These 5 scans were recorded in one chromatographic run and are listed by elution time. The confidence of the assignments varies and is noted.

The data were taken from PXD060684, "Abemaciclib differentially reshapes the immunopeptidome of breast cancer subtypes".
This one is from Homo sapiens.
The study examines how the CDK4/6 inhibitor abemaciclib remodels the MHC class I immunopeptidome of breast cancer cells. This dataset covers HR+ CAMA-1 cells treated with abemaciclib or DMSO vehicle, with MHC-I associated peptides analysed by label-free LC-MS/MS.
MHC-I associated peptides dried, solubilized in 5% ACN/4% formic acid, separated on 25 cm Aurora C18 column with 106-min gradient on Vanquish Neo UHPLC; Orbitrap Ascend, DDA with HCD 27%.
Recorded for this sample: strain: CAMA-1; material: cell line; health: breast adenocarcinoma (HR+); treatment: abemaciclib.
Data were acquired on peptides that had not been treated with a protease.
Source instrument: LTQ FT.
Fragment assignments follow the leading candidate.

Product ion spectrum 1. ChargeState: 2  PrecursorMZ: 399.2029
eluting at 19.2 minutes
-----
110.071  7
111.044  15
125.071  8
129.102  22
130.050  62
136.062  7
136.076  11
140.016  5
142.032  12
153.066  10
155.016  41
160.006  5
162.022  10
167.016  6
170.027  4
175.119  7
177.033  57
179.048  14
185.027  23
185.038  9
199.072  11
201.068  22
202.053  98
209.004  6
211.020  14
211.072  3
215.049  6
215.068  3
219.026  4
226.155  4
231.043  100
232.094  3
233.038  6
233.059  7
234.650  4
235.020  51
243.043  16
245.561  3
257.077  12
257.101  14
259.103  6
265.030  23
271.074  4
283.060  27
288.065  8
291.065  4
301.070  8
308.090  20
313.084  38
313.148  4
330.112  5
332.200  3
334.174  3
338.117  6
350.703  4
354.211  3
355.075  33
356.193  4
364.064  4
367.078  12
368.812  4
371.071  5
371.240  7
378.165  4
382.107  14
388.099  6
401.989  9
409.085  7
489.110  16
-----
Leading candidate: no confident match

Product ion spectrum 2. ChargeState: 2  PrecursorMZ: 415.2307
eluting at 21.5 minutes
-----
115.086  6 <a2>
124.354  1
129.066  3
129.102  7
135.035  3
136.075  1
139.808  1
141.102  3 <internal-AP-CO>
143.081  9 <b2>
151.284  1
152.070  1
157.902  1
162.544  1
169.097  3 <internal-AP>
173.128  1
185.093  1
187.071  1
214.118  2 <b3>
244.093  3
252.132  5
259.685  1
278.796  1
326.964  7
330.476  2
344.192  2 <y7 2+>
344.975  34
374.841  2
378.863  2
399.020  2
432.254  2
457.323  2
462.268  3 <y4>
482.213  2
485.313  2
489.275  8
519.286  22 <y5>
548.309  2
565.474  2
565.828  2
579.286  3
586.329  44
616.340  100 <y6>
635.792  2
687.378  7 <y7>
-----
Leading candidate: AAAPGSRSL
Certainty: 90%
Also possible: n/a
Share of listed intensity explained: 50%
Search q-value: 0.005

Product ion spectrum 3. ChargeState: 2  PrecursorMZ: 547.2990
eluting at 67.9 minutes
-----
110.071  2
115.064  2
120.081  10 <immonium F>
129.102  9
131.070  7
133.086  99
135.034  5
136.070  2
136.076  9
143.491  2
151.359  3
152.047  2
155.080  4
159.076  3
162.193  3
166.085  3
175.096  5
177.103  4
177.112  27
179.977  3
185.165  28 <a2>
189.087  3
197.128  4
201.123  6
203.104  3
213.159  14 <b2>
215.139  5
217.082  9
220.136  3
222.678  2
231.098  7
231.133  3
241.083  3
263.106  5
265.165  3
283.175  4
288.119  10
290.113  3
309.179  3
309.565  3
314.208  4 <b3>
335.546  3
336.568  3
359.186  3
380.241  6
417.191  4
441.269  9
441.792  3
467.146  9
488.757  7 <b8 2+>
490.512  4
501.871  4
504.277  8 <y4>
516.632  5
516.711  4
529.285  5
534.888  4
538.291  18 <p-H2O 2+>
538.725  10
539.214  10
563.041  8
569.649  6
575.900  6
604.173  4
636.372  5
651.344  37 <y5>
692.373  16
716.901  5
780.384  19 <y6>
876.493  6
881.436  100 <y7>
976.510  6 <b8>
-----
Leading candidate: VLTEFTREV
Certainty: 95%
Also possible: n/a
Share of listed intensity explained: 38%
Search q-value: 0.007

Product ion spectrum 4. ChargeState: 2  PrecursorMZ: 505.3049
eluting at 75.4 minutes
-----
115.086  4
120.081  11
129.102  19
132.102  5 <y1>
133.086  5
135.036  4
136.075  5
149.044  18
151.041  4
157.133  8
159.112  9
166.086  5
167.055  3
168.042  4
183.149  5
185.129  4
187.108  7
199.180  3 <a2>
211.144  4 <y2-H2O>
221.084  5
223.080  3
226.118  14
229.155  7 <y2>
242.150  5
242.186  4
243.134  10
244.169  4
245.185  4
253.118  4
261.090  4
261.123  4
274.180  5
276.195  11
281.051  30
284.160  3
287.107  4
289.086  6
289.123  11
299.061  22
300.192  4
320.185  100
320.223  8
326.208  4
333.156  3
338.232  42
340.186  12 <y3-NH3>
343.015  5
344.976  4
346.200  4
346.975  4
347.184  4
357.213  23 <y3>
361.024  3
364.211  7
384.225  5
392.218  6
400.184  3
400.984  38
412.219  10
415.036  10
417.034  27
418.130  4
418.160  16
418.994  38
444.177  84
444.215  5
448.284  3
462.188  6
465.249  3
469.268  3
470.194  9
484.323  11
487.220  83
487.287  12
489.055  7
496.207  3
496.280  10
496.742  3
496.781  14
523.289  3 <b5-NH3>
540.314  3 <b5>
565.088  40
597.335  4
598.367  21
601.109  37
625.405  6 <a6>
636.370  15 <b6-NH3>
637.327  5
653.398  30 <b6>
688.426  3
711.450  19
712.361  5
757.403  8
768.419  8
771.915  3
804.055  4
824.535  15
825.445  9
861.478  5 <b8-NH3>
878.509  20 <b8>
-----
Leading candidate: LIGQQLQPL
Certainty: 80%
Also possible: something unlisted, probability 20%

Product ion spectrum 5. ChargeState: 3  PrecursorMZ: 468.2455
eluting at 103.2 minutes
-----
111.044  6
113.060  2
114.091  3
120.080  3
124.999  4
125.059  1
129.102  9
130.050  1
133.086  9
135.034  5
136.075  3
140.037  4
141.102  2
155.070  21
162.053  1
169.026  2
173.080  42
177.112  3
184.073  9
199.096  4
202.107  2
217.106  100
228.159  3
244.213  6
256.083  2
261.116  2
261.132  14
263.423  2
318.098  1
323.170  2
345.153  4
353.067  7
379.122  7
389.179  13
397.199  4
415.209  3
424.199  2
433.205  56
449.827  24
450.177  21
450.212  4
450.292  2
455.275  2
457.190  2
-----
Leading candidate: not identified